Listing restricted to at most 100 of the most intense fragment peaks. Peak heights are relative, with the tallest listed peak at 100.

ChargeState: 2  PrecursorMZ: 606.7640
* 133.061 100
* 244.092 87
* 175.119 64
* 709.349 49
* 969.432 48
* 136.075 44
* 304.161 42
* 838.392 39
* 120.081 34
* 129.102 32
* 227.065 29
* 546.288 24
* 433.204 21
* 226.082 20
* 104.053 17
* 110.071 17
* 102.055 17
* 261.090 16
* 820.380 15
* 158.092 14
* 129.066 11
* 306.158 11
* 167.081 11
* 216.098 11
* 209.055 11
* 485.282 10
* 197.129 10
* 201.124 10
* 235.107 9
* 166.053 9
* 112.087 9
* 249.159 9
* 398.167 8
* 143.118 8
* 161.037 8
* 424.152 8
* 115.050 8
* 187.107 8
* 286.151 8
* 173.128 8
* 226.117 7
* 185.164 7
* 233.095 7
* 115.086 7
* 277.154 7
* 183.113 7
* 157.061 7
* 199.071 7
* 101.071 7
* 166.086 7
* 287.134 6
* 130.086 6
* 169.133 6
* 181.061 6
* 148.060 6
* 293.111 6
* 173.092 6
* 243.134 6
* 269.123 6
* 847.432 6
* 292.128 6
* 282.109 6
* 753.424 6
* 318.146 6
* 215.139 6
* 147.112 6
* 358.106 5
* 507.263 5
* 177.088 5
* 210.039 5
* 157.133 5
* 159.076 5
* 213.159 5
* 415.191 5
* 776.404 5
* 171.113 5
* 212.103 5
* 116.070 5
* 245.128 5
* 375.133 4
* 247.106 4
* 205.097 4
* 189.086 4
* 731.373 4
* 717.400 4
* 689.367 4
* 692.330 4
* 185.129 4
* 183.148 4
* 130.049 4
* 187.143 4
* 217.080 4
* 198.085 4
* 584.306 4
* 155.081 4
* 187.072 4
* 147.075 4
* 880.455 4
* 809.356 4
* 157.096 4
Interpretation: DQMEYIEER
Reliability: weak
Competing matches: DQMEYLEER, weak
Ions assigned for the first candidate: 101.071 [imm. Q], 102.055 [imm. E], 104.053 [imm. M], 112.087 [imm. R-17], 136.075 [imm. Y], 158.092 [y1-17], 175.119 [y1], 215.139 [int IE-28], 216.098 [a2], 226.082 [b2-18], 227.065 [b2-17], 233.095 [int ME-28], 243.134 [int IE], 244.092 [b2], 249.159 [int YI-28], 261.090 [int ME], 277.154 [int YI], 286.151 [y2-18], 287.134 [y2-17], 293.111 [int EY], 304.161 [y2], 358.106 [b3-17], 375.133 [b3], 415.191 [y3-18], 424.152 [int MEY], 433.204 [y3], 546.288 [y4], 692.330 [y5-17], 709.349 [y5], 820.380 [y6-18], 838.392 [y6], 969.432 [y7]

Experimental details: This sample is of Arabidopsis thaliana origin. Peptides were produced with trypsin as the protease. Fragmentation: HCD; instrument: Q Exactive Plus.